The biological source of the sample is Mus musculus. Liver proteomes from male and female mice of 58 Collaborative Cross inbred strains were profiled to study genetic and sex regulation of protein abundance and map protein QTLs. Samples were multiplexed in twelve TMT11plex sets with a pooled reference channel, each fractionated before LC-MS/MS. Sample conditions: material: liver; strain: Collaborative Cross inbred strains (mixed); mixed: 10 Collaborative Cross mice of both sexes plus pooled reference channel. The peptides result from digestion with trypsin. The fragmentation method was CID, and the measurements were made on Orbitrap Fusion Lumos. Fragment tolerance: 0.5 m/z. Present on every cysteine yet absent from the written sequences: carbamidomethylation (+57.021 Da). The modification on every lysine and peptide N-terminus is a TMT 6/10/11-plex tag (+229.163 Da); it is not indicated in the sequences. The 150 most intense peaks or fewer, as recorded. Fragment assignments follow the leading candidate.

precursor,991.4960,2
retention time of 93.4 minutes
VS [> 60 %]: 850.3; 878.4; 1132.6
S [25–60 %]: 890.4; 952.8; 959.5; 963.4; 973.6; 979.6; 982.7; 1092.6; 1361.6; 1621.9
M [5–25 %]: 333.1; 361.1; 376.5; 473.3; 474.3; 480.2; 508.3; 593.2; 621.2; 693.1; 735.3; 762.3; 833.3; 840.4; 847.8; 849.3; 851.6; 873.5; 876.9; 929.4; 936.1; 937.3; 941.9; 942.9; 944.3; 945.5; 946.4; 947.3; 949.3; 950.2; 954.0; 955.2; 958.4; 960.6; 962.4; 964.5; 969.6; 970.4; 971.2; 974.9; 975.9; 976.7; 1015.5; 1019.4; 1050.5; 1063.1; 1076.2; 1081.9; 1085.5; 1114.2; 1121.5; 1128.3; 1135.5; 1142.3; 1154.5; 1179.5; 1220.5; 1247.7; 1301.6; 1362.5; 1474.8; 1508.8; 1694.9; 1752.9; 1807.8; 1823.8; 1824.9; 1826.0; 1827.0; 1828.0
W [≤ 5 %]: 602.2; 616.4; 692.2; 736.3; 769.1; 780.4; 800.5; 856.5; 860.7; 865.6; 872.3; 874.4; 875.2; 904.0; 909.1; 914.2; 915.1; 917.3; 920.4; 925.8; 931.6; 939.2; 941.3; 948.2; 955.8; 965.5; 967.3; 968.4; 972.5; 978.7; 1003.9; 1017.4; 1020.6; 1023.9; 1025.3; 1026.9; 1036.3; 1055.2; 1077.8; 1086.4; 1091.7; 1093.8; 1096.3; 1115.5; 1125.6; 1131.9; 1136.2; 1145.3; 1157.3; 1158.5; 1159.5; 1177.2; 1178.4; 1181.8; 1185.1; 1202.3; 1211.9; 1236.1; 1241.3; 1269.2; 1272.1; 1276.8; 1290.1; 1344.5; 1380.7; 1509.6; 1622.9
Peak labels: 333.1 a1, 361.1 b1, 474.3 y3, 480.2 a2, 508.3 b2, 602.2 y4, 621.2 b3, 735.3 b4, 736.3 b4 M+1, 762.3 y5, 833.3 b5-NH3, 850.3 b5, 890.4 y6, 945.5 b6-H2O, 963.4 b6, 964.5 b6 M+1, 982.7 precursor-H2O^2+, 1019.4 y7, 1020.6 y7 M+1, 1092.6 b7, 1093.8 b7 M+1, 1115.5 y8-NH3, 1132.6 y8, 1220.5 b8, 1247.7 y9, 1344.5 y10-NH3, 1361.6 y10, 1380.7 b9, 1474.8 y11, 1508.8 b10, 1509.6 b10 M+1, 1621.9 y12, 1622.9 y12 M+1, 1694.9 b11, 1807.8 b12
Possible sequences:
1) MFINDLEQCQWIR [99%]
PTMs: only the fixed ones
Bond coverage: 12 of 12
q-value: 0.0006
Observed mass: 1980.977 Da
Peptide ends: one end was not made by the enzyme
Order not fixed by the main ion series: none